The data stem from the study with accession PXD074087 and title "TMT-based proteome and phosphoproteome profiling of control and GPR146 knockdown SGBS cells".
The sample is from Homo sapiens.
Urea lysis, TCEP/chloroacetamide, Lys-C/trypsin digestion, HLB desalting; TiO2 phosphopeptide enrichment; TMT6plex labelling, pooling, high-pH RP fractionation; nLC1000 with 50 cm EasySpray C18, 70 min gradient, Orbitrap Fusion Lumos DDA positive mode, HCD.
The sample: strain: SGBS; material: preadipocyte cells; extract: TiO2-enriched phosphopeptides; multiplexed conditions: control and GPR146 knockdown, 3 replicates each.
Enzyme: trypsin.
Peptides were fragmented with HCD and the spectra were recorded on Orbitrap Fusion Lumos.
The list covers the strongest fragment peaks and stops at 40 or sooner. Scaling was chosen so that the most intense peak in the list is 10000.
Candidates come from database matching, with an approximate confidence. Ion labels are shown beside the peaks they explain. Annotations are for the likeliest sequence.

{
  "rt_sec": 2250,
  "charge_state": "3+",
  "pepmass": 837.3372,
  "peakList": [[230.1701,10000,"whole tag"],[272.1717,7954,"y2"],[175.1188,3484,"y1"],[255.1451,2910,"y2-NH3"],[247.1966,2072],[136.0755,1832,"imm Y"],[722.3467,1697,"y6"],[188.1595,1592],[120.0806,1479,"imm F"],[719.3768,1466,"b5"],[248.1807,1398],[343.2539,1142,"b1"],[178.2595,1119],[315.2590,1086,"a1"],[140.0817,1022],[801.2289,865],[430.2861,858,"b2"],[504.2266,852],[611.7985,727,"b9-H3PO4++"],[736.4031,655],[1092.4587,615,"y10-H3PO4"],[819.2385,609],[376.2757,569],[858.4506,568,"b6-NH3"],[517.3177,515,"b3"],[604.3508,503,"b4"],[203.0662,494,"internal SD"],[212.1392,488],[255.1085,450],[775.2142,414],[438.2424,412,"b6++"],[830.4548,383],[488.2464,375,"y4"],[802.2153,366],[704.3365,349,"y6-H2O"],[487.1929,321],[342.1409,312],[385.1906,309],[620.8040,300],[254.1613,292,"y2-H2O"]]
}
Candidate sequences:
  (+229.16)-LSSSDRYS(+79.97)DAS(+79.97)DDSFSEPR - probable
Mods: a TMT 6/10/11-plex tag on the N-terminus, phosphorylation on S8 and phosphorylation on S11
Precursor error: +0.5 ppm
Explained intensity: 73%
Cleavages seen: 10 of 18
Source protein: CTP synthase 2 (CTPS2, Q9NRF8)
Location: 561-579
Residues whose order the peaks leave open: Y7-D13, S14-F15, S16-E17